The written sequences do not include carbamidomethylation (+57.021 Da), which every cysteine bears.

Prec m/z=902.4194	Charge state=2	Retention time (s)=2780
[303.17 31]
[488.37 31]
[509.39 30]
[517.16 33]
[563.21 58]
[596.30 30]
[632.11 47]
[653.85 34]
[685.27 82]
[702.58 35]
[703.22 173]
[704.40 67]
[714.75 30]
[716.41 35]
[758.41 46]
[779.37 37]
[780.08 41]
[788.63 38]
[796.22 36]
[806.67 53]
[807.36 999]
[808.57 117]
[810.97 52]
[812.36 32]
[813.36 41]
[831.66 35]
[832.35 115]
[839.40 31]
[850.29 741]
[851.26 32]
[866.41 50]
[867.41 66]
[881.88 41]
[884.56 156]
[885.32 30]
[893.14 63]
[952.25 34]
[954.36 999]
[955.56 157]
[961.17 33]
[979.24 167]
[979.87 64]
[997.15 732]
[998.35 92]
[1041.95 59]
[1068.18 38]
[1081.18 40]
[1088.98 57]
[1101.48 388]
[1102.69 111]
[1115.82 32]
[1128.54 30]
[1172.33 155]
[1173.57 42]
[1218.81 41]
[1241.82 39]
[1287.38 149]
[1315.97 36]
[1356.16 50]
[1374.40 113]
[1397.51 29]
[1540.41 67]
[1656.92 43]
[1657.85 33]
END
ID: GAVMASDAFFPFDDSVK, probability 0.99
Mods: none
Formula: C82H118N18O26S
Calculated monoisotopic mass: 1802.8185 Da
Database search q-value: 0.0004
Species: Acetobacterium wieringae
Peak identities:
517.16 b6
563.21 y5
632.11 b7
685.27 b8-H2O
703.22 b8
704.40 b8 isotope
807.36 y7
832.35 b9-H2O
850.29 b9
851.26 b9 isotope
954.36 y8
979.24 b10-H2O
997.15 b10
1101.48 y9
1172.33 y10
1287.38 y11
1374.40 y12

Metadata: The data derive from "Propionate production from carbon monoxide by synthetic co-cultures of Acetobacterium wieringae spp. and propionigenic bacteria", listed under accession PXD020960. The study covers Acetobacterium wieringae and Anaerotignum neopropionicum DSM 3847. The sample: strain: Acetobacterium wieringae strain JM + Anaerotignum neopropionicum DSM 3847; material: cell pellet; treatment: carbon monoxide with 20 mM acetate; medium: basal medium with 1 mM formate, 0.1 g/L yeast extract, 20 mM acetate, CO/N2/CO2 (50:30:20) headspace; time: day 15; extract: SDS lysate, in-gel trypsin digest; fraction: gel slice 1. Cleavage enzyme: trypsin. The measurements used LTQ Orbitrap as the mass spectrometer and CID for fragmentation. Fragment m/z values are accurate only to about 0.5.